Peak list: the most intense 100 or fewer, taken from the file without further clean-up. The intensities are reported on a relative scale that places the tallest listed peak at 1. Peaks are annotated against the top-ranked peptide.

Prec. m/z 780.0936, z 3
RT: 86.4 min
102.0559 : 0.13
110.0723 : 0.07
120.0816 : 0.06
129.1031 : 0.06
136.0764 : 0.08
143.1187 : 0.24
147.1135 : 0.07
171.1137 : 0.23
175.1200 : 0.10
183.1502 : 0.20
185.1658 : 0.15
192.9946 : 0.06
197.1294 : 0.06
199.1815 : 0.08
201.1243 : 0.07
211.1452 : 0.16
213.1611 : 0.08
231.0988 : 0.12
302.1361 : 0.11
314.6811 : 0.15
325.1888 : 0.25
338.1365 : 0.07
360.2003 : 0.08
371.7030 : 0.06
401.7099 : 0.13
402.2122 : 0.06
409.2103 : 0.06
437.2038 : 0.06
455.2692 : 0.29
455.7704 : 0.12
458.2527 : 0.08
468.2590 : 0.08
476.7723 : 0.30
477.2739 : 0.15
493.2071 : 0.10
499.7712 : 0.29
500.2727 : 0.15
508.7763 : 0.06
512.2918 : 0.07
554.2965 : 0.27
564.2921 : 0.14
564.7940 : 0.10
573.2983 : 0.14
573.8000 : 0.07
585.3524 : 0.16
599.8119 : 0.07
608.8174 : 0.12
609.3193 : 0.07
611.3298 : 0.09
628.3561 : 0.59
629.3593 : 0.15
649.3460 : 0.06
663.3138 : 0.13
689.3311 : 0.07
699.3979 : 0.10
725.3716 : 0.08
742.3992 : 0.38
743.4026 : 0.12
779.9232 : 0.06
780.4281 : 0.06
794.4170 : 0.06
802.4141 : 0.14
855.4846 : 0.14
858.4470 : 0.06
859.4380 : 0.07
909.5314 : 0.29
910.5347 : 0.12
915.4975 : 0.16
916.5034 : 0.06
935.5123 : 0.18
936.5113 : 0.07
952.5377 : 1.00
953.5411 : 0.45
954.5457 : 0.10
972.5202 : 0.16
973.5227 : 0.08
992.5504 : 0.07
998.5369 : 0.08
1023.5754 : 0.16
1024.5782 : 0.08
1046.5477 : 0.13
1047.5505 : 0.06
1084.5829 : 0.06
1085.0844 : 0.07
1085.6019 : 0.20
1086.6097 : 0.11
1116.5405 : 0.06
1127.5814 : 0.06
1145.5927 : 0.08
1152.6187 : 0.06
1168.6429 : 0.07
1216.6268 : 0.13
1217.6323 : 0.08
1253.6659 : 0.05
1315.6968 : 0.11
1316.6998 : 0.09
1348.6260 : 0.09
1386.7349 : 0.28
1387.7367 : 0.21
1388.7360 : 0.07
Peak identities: 175.1200 y1, 1084.5829 y19(2+), 171.1137 b2, 859.4380 b8, 972.5202 b9, 1085.6019 b10, 1315.6968 b12, 1386.7349 b13, 742.3992 b14(2+), 1168.6429 b11-H2O, 649.3460 b12-H2O(2+), 143.1187 a2, 302.1361 internal-TEA, 689.3311 internal-PDEHPI, 102.0559 E immonium, 110.0723 H immonium, 973.5227 b9+i, 1085.0844 y19(2+)+i, 1086.6097 b10+i, 1316.6998 b12+i, 1387.7367 b13+i, 1388.7360 b13+2i
Interpretation: VAPDEHPILLTEAPLN[Deamidated]PKINR, 80%; alternatively VAPDEHPILLTEAPLNPKINR isolated at M+1, 5%
Observed mass: 2337.259 Da

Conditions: Organism: Homo sapiens. Recorded for this sample: material: saliva; clinical group: healthy. The proteins underwent trypsin digestion. Fragmentation was done with HCD.